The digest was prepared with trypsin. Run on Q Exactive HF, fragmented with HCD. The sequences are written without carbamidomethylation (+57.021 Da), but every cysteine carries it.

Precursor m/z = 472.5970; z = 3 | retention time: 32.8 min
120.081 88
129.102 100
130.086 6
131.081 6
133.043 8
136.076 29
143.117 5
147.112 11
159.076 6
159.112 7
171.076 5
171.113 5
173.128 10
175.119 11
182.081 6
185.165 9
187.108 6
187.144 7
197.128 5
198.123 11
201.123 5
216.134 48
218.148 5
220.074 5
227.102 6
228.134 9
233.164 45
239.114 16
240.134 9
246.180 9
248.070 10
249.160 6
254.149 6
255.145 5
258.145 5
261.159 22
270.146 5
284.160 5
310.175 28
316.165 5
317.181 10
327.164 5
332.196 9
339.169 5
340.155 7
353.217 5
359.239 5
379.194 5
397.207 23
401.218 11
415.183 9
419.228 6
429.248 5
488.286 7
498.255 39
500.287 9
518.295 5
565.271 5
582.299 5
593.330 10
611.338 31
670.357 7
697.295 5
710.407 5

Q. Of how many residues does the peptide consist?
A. Its length is 13 residues.

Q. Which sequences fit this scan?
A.
  FLASVSTVLTSKY: firm, 99%

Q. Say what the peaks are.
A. 120.081: imm. F, 131.081: internal-AS-CO, 136.076: imm. Y, 159.076: internal-AS, 159.112: internal-SV-CO, 173.128: internal-TV-CO, 182.081: y1, 187.108: internal-SV, 198.123: internal-SK-H2O, 201.123: internal-TV, 216.134: internal-SK, 233.164: a2, 240.134: internal-ASV-H2O, 258.145: internal-ASV, 261.159: b2, 310.175: y2, 317.181: internal-TSK, 332.196: b3, 379.194: y3-H2O, 397.207: y3, 401.218: b4-H2O, 419.228: b4, 498.255: y4, 500.287: b5-H2O, 518.295: b5, 593.330: y5-H2O, 611.338: y5, 710.407: y6

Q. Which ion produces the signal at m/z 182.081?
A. Peak m/z 182.081 -> y1: the last residue (Y), charge 1+.

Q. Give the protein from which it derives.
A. Hemoglobin subunit alpha (HBA1, P69905), residues 129 to 141.